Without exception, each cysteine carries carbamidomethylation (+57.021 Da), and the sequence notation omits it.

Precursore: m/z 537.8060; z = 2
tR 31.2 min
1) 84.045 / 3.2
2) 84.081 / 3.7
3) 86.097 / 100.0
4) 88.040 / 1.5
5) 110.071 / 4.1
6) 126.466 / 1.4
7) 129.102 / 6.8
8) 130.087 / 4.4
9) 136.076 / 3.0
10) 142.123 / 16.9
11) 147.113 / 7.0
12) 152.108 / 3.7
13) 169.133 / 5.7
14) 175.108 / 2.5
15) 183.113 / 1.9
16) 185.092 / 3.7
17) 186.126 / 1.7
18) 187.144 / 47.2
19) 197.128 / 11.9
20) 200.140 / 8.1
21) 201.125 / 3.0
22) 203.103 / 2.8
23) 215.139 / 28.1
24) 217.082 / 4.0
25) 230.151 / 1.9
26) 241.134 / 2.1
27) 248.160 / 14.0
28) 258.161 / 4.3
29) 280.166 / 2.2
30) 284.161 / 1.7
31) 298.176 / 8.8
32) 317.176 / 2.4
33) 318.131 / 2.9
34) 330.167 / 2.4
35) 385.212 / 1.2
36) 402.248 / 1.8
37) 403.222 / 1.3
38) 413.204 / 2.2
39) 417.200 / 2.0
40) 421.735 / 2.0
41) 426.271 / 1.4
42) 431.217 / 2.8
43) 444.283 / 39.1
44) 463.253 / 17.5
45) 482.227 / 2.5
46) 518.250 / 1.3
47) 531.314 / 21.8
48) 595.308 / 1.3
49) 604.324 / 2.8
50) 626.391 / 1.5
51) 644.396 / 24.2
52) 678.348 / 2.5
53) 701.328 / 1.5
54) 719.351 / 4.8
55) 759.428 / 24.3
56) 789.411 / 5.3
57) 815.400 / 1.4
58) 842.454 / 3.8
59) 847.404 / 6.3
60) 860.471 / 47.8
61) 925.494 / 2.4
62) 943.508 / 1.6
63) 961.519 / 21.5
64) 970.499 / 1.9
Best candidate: ITTDLSPVTK (99%)
Mods: none
Precursor mass error: +0.6 ppm
Backbone bonds with an ion: 8 of 9
Protein: Inositol polyphosphate-related phosphatase domain-containing protein (SMACR_02726, A0A8S8ZZU0)
Location: 947-956
Precursor neutral mass: 1073.597 Da
Residues the ladder does not order: P7-V8
Interpreted peaks: {"imm. K-NH3": 84.081, "imm. L/I": 86.097, "imm. D": 88.040, "y1-H2O": 129.102, "y1-NH3": 130.087, "y1": 147.113, "internal TT-CO": 175.108, "internal LS-H2O": 183.113, "internal SP": 185.092, "a2": 187.144, "b2-H2O": 197.128, "internal LS": 201.125, "internal TT": 203.103, "b2": 215.139, "internal TD": 217.082, "y2-H2O": 230.151, "y2": 248.160, "internal SPV": 284.161, "b3-H2O": 298.176, "internal TTD": 318.131, "internal TDL": 330.167, "b4-H2O": 413.204, "internal TDLS": 417.200, "y8-H2O++": 421.735, "y4-H2O": 426.271, "b4": 431.217, "y4": 444.283, "y5": 531.314, "y6-H2O": 626.391, "y6": 644.396, "y7": 759.428, "y8-H2O": 842.454, "y8": 860.471, "y9-H2O": 943.508, "y9": 961.519}

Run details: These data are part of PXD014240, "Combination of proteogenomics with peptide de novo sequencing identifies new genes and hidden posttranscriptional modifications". Taxonomy: Sordaria macrospora. Sample conditions: strain: R19027 (wild type); genotype: wild type; genome: PRJNA391581; material: mycelium; time: 7 days; medium: BMM liquid medium; method: trypsin digestion, pH 8. Digestion: trypsin.